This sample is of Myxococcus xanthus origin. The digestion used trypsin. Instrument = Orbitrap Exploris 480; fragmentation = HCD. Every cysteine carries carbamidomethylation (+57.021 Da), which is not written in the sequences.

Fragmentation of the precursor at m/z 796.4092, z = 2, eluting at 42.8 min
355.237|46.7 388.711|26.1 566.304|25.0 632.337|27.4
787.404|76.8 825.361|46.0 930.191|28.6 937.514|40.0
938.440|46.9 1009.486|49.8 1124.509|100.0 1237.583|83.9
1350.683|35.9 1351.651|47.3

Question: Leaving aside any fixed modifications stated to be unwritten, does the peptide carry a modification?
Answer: No modifications to list.

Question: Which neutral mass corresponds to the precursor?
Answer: M = (m/z − 1.00728) × 2 = 1590.804 Da.

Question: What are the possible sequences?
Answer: QLLLDALFEEMNR
P(correct): 0.99

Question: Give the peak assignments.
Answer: 1124.509 is y9, 1237.583 is y10, 787.404 is prec-H2O^2, 1009.486 is y8, 938.440 is y7, 355.237 is b3, 825.361 is y6, 1350.683 is y11

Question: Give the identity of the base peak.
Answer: The identity of the m/z 1124.509 peak is y9: the last 9 residues (DALFEEMNR), charge 1+.